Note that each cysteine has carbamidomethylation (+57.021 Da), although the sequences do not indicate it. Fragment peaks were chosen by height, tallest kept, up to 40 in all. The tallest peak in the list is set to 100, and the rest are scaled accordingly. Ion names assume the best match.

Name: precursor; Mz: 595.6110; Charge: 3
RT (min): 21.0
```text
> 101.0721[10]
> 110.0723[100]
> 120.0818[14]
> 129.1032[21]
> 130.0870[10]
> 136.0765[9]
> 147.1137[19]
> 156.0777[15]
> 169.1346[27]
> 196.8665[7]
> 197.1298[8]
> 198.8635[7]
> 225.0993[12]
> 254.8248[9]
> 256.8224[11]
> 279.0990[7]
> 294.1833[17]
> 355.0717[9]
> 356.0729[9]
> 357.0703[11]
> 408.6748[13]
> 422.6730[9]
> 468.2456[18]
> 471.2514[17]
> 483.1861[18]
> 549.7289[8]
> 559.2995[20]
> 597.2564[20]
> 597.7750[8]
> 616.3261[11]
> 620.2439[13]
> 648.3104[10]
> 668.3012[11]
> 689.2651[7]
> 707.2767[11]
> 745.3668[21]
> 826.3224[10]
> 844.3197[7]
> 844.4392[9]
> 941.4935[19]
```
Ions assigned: 147.11 y1 +K; 294.18 y2 +F; 559.30 y4 +HQ; 616.33 y5 +G; 745.37 y6 +E; 844.44 y7 +V; 941.49 y8 +P; 471.25 y8++; 483.19 b4; 620.24 b5 +H; 707.28 b6 +S; 422.67 b7++ +H; 129.10 y1-H2O; 130.09 y1-NH3; 689.27 b6-H2O; 826.32 b7-H2O; 169.13 int. PV-CO; 197.13 int. PV; 225.10 int. HS; 648.31 int. PVEGHQ; 101.07 imm. Q; 110.07 imm. H; 120.08 imm. F
Candidate: [Acetyl]-STDHHSHPVEGHQFK
How sure: 0.99
Alternatives: none in contention
Elemental formula: C77H109N25O25
Matched intensity: 70%
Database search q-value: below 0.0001
Source protein: calcium/calmodulin-dependent protein kinase (CMK2, Q59XV1)

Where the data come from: The sample was sourced from Candida albicans. Recorded for this sample: material: isolated mitochondria; extract: FASP trypsin digest. Proteolysis was carried out with trypsin. Mass spectrometer: LTQ Orbitrap Elite. Fragmentation method: HCD.